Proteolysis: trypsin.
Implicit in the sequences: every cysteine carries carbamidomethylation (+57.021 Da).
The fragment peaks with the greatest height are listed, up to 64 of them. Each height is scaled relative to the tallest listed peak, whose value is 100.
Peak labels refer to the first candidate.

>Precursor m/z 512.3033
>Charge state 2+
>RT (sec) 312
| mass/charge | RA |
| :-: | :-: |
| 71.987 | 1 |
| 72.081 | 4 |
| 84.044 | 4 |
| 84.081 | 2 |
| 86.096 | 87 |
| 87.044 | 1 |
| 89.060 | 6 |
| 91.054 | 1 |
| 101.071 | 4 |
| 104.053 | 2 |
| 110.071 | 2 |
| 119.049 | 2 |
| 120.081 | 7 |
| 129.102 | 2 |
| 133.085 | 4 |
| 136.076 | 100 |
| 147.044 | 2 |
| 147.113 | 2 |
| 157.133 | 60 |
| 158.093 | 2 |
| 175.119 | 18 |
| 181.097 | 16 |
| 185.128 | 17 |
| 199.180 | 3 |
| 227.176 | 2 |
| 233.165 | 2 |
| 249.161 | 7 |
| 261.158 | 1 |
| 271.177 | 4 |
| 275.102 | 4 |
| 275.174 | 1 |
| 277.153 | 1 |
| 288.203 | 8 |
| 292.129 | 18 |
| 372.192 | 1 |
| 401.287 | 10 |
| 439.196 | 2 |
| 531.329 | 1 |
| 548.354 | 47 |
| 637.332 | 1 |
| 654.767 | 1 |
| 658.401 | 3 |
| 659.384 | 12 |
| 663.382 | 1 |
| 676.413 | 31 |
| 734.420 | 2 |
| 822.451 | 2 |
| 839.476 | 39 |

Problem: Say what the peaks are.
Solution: y1 +R 175.119 | y2 +L 288.203 | y3 +I 401.287 | y4 +F 548.354 | y5 +Q 676.413 | y6 +Y 839.476 | b2 +AL 185.128 | y1-NH3 158.093 | y2-NH3 271.177 | y4-NH3 531.329 | y5-NH3 659.384 | y6-NH3 822.451 | a2 157.133 | internal IL-CO 199.180 | internal IL 227.176 | internal FI-CO 233.165 | internal LY-CO 249.161 | internal FI 261.158 | internal LY 277.153 | internal YQ 292.129 | internal YQF 439.196 | imm Q-NH3 84.044 | imm L/I 86.096 | imm Q 101.071 | imm F 120.081 | imm Y 136.076

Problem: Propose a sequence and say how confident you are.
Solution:
1. ALYQFILR	very high, 99%

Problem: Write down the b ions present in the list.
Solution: b2.

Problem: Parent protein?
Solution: Sodium:calcium antiporter (BB468_04475, A0AB36S3F7, Helicobacter pylori), residues 288 to 295; the same sequence is also encoded elsewhere (other genes: 19).